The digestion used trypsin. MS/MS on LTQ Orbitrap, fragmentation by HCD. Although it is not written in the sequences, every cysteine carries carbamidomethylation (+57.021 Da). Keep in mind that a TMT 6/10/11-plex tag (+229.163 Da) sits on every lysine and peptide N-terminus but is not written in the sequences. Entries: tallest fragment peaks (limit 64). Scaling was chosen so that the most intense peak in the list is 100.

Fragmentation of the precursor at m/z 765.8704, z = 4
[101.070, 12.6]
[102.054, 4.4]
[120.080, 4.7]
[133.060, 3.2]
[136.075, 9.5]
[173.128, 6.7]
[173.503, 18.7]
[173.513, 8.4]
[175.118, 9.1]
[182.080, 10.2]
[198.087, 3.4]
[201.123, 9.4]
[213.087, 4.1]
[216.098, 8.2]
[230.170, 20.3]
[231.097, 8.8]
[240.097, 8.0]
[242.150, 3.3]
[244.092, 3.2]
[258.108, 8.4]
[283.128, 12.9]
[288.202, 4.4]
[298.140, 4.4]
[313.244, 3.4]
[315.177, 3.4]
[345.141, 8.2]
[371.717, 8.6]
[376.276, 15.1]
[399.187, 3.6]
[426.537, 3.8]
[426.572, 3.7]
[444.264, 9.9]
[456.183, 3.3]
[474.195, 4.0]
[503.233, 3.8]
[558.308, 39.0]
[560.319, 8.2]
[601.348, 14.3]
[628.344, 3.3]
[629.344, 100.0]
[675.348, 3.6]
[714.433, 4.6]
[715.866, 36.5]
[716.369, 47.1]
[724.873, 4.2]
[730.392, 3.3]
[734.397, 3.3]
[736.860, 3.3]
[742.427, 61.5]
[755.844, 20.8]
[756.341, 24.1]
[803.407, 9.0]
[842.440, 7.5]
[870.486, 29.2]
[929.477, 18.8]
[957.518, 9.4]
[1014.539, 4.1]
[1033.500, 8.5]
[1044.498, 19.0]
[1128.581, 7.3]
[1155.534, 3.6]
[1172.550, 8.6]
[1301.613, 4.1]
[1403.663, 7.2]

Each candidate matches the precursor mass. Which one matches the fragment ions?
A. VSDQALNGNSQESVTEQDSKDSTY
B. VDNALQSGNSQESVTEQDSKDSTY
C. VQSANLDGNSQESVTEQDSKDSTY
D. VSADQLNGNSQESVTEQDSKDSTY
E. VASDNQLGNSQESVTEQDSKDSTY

VDNALQSGNSQESVTEQDSKDSTY, candidate B. Matching the b and y ions to the spectrum gives 11 for A, 15 for B, 10 for C, 11 for D and 11 for E.

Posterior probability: 99%
Peak assignments: Q immonium = 101.070 | E immonium = 102.054 | Y immonium = 136.075 | int VT-CO = 173.128 | y1+ = 182.080 | int QS-H2O = 198.087 | int VT = 201.123 | int TE-H2O = 213.087 | int QS = 216.098 | whole tag = 230.170 | int TE = 231.097 | int QE-H2O = 240.097 | int LQ = 242.150 | int QD = 244.092 | int QE = 258.108 | y2+ = 283.128 | int SQE = 345.141 | b2+ = 444.264 | b3+ = 558.308 | int DSK = 560.319 | a4+ = 601.348 | b4+ = 629.344 | int DSKD = 675.348 | a5+ = 714.433 | b5+ = 742.427 | y5+ = 842.440 | b6+ = 870.486 | y6+ = 929.477 | b7+ = 957.518 | b8+ = 1014.539 | y7+ = 1044.498 | b9+ = 1128.581 | y8-NH3+ = 1155.534 | y8+ = 1172.550 | y9+ = 1301.613